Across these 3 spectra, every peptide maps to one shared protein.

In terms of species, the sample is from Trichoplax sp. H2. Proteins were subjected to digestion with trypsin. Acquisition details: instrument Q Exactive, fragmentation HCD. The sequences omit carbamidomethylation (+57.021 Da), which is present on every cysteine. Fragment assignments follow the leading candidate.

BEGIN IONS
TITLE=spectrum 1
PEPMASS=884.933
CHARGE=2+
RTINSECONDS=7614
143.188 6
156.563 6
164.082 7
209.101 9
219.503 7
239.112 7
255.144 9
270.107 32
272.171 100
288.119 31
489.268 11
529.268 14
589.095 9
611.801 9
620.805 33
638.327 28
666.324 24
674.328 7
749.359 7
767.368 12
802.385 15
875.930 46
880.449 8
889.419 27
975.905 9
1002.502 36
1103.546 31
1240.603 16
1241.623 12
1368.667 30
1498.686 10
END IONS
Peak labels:
y2 +PR 272.171
y5 +CLE 674.328
y7 +GA 802.385
y8 +S 889.419
y9 +L 1002.502
y10 +T 1103.546
y11 +H 1240.603
y11²⁺ 620.805
b3 +ASE 288.119
b6 +IGA 529.268
b7 +H 666.324
b8 +T 767.368
b9 +L 880.449
b14 1368.667
b15²⁺ +E 749.359
y2-NH3 255.144
y11-H2O²⁺ 611.801
b3-H2O 270.107
a7 638.327
parent-H2O²⁺ 875.930
internal AH 209.101
internal HT 239.112
Interpretation: ASEIGAHTLSGACLEPR, 99%

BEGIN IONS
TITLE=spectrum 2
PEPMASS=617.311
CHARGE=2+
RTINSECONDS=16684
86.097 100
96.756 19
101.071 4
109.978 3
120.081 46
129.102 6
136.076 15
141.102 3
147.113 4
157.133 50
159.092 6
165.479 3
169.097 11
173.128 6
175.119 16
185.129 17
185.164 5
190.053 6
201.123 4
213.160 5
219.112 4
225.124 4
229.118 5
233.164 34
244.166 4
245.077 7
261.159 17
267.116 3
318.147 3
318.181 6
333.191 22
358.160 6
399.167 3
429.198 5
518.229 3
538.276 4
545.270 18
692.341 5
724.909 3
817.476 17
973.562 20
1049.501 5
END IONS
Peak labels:
y1 +K 147.113
y2 +W 333.191
y4 +PD 545.270
y5 +F 692.341
y8 +DEL 1049.501
b2 +AL 185.129
b4 +DE 429.198
y1-H2O 129.102
a2 157.133
internal LD-CO 201.123
internal LD 229.118
internal LF-CO 233.164
internal DE 245.077
internal LF 261.159
internal LDE 358.160
internal PDW 399.167
imm. L/I 86.097
imm. F 120.081
imm. W 159.092
Interpretation: ALDELFPDWK, 99%

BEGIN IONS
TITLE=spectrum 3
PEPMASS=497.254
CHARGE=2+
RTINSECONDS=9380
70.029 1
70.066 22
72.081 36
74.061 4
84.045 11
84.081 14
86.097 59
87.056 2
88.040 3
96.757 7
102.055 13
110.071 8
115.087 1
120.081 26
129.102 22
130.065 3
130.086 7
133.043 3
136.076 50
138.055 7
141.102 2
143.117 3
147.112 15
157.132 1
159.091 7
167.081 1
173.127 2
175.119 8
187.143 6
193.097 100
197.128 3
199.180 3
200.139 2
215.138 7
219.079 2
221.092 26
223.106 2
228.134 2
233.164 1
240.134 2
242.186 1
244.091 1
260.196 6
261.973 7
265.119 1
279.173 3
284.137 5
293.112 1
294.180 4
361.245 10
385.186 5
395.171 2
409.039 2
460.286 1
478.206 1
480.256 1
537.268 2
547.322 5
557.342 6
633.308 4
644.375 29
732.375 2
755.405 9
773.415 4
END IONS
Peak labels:
y1 +K 147.112
y2 +L 260.196
y3 +T 361.245
y4 +W 547.322
y5 +P 644.375
y6 +E 773.415
b2 +GY 221.092
y1-H2O 129.102
y1-NH3 130.086
y2-H2O 242.186
y6-H2O 755.405
a2 193.097
internal TL-CO 187.143
internal TL-H2O 197.128
internal TL 215.138
internal YE-CO 265.119
internal PW 284.137
internal YE 293.112
internal PWT 385.186
imm. P 70.066
imm. T 74.061
imm. E-H2O 84.045
imm. K-NH3 84.081
imm. L/I 86.097
imm. E 102.055
imm. Y 136.076
imm. W 159.091
Interpretation: GYEPWTLK, 99%

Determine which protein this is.
Electron transfer flavoprotein-ubiquinone oxidoreductase (TRIADDRAFT_56357, B3RXW8, Trichoplax adhaerens).

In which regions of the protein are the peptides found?
ASEIGAHTLSGACLEPR (102-118), ALDELFPDWK (119-128), GYEPWTLK (474-481).

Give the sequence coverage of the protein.
Sequence coverage is 6% (35 of 610 residues).